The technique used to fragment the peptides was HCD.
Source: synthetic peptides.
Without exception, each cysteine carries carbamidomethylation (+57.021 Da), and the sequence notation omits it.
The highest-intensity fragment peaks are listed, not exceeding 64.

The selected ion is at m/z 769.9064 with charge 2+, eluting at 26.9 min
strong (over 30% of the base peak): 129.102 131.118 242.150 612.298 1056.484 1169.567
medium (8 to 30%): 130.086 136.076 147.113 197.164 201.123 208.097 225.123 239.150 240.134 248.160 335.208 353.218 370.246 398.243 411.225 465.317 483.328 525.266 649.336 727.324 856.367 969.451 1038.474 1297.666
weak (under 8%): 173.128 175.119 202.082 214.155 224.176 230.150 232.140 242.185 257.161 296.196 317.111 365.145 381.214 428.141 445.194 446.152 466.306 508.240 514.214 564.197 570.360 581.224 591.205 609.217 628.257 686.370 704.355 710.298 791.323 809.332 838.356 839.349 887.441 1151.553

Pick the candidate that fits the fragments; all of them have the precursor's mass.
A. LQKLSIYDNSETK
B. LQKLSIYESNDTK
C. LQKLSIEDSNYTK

Choose C, LQKLSIEDSNYTK. Count of matched b and y ions: 12 for A, 12 for B and 16 for C.

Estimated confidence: 99%
Ion assignments:
| m/z | ion |
|---|---|
| 129.102 | y1-H2O |
| 130.086 | y1-NH3 |
| 136.076 | imm(Y) |
| 147.113 | y1 |
| 173.128 | internal LS-CO |
| 201.123 | internal LS |
| 202.082 | internal SN |
| 214.155 | a2 |
| 225.123 | b2-NH3 |
| 230.150 | y2-H2O |
| 242.150 | b2 |
| 242.185 | internal KL |
| 248.160 | y2 |
| 257.161 | internal QK |
| 317.111 | internal DSN |
| 353.218 | b3-NH3 |
| 365.145 | internal SNY |
| 370.246 | b3 |
| 411.225 | y3 |
| 445.194 | internal SIED |
| 446.152 | internal EDSN |
| 465.317 | b4-H2O |
| 466.306 | b4-NH3 |
| 483.328 | b4 |
| 508.240 | y4-NH3 |
| 525.266 | y4 |
| 570.360 | b5 |
| 612.298 | y5 |
| 649.336 | y11++ |
| 704.355 | y12-H2O++ |
| 710.298 | y6-NH3 |
| 727.324 | y6 |
| 838.356 | y7-H2O |
| 839.349 | y7-NH3 |
| 856.367 | y7 |
| 969.451 | y8 |
| 1038.474 | y9-H2O |
| 1056.484 | y9 |
| 1151.553 | y10-H2O |
| 1169.567 | y10 |
| 1297.666 | y11 |